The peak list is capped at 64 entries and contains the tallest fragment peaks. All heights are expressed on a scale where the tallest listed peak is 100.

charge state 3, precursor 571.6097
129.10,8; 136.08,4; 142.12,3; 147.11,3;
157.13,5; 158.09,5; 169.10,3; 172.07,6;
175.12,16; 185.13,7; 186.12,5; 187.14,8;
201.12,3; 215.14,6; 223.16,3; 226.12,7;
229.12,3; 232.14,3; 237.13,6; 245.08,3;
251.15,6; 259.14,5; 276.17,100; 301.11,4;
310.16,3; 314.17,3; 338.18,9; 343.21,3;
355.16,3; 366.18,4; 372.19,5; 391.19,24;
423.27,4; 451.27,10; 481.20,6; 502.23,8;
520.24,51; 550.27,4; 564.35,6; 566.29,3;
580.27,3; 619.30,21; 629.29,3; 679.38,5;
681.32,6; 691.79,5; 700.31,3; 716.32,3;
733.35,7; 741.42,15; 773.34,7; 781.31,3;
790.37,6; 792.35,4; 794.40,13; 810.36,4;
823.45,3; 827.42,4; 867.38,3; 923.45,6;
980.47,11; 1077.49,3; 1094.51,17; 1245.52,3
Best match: ITVHLDDEGNVEDTR
Chance of being right: 0.99
Theoretical neutral mass: 1711.8013 Da; Share of listed intensity explained: 77%; Bond coverage: 13 of 14; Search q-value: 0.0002; Protein match: Ni/Fe hydrogenase subunit alpha (DNK57_05510, A0A842YQQ1); Location: 18-32; Protein's organism: Methanothermobacter thermautotrophicus; Order taken from the database: I1-T2
Peak annotations: 175.12: y1 +R | 276.17: y2 +T | 391.19: y3 +D | 520.24: y4 +E | 619.30: y5 +V | 310.16: y5 2+ | 733.35: y6 +N | 790.37: y7 +G | 700.31: y12 2+ | 215.14: b2 +IT | 451.27: b4 +VH | 564.35: b5 +L | 679.38: b6 +D | 794.40: b7 +D | 923.45: b8 +E | 980.47: b9 +G | 1094.51: b10 +N | 158.09: y1-NH3 | 259.14: y2-NH3 | 502.23: y4-H2O | 716.32: y6-NH3 | 773.34: y7-NH3 | 1245.52: y11-NH3 | 691.79: y12-NH3 2+ | 1077.49: b10-NH3 | 187.14: a2 | 423.27: a4 | 172.07: internal-GN | 201.12: internal-TV | 223.16: internal-HL-CO | 229.12: internal-LD | 237.13: internal-VH | 245.08: internal-DE | 251.15: internal-HL | 301.11: internal-EGN | 338.18: internal-TVH | 366.18: internal-HLD | 481.20: internal-HLDD

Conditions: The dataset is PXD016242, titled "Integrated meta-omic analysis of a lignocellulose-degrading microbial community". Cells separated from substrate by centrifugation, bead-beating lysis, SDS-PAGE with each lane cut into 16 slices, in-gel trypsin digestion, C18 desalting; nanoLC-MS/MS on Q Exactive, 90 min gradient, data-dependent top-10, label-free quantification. Sample details: organism: SEM1b microbial consortium (Ruminiclostridium thermocellum, Coprothermobacter proteolyticus, Methanothermobacter thermautotrophicus and others); material: cells from culture; medium: spruce cellulose medium; time: 23 h. Protease: trypsin. Spectra were recorded on Q Exactive using HCD fragmentation.